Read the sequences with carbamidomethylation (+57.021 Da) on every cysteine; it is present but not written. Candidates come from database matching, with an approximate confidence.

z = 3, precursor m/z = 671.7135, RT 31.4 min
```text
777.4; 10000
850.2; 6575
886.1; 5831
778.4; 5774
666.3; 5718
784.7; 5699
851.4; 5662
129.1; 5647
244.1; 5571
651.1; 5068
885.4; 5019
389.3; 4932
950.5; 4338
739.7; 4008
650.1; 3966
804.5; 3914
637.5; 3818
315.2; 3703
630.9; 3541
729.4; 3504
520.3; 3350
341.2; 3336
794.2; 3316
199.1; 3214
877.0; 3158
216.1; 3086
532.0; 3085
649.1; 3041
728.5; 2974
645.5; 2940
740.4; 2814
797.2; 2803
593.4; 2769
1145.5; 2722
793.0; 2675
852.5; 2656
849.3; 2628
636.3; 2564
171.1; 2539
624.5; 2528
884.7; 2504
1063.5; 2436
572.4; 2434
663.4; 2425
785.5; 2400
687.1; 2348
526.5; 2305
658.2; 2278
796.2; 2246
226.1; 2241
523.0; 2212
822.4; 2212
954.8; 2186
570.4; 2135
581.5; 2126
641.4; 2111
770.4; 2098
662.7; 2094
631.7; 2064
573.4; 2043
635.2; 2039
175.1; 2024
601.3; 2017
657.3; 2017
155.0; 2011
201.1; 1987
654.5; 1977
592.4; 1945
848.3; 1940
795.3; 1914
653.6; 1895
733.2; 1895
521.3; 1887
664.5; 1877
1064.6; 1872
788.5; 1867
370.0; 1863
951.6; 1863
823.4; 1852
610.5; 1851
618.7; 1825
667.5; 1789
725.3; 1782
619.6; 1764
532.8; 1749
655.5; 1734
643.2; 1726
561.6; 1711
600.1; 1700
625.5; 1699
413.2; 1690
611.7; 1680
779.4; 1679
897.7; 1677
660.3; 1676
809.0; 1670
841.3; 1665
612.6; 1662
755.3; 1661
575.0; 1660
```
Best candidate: KAGLAEAPLVTGQPGPGHGKK
Estimated confidence: 0.99
Calculated mass: 2012.1167 Da | Mass error: +1.0 ppm | Intensity explained: 20% | Bond coverage: 5 of 20 | Source protein: Phosphatidylinositol 4-phosphate 5-kinase type-1 gamma (Pip5k1c, O70161) | Organism: Mus musculus
Fragment matches:
129.1 b3++ or y1-H2O
370.0 b4 or b8++
389.3 y8++
526.5 b11++ or y5
532.0 y11++
570.4 b6
618.7 b13++
641.4 b7
687.1 y14++ or b15-H2O++
777.4 y8
778.4 y8 M+1
822.4 y17++
950.5 b10
951.6 b10 M+1
1063.5 y11
1064.6 y11 M+1

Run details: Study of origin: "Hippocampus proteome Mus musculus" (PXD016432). The sample material stems from Mus musculus. The sample was digested using trypsin. MS/MS on Orbitrap Fusion ETD, fragmentation by HCD. Expect fragment mass errors of up to 0.5 m/z.